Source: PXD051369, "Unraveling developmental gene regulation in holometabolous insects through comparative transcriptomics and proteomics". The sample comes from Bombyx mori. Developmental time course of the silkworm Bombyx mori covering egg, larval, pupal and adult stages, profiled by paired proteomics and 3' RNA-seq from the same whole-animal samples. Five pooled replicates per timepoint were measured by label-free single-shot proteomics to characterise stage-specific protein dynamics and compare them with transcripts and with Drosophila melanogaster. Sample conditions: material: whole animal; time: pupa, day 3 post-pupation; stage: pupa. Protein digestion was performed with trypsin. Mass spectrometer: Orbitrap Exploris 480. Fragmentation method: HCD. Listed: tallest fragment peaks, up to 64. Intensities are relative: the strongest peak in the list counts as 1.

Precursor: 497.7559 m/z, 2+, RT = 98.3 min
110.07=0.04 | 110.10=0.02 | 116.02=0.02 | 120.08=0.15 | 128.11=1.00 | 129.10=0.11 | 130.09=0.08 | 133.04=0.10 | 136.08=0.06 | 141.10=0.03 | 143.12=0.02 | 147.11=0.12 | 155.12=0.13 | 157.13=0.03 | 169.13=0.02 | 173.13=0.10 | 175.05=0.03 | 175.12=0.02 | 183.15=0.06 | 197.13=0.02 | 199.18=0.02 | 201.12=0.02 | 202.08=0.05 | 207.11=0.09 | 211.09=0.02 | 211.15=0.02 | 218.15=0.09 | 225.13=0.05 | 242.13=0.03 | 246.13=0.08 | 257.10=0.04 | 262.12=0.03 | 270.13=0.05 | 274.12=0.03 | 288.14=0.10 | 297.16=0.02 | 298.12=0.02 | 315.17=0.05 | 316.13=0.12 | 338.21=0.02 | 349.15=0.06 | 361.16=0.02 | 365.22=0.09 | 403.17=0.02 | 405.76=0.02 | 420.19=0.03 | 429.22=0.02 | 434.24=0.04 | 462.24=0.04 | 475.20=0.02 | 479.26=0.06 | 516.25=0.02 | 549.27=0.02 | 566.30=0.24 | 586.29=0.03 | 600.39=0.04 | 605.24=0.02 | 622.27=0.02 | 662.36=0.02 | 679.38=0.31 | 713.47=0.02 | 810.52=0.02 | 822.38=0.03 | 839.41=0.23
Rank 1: (+42.01)-LC(+57.02)LSNFAK
Chance of being right: 0.85
Other possibilities: none of these (0.15)
Formula: C44H71N11O13S
Theoretical neutral mass: 993.4954 Da
Explained intensity: 74%
Cleavages seen: 7 of 7
Residues whose order the peaks leave open: none
Fragment ions: immonium F = 120.08 | a1 = 128.11 | y1-18 = 129.10 | y1-17 = 130.09 | immonium C(cam) = 133.04 | y1 = 147.11 | y2-17 = 201.12 | int(SN) = 202.08 | y2 = 218.15 | int(C(+57.02)L-28) = 246.13 | int(NF) = 262.12 | int(C(+57.02)L) = 274.12 | a2 = 288.14 | int(LSN-18) = 297.16 | b2-18 = 298.12 | int(LSN) = 315.17 | b2 = 316.13 | int(SNF) = 349.15 | int(C(+57.02)LS) = 361.16 | y3 = 365.22 | int(SNFA) = 420.19 | b3 = 429.22 | y4-17 = 462.24 | int(C(+57.02)LSN) = 475.20 | y4 = 479.26 | b4 = 516.25 | y5-17 = 549.27 | y5 = 566.30 | y6-17 = 662.36 | y6 = 679.38 | y7-17 = 822.38 | y7 = 839.41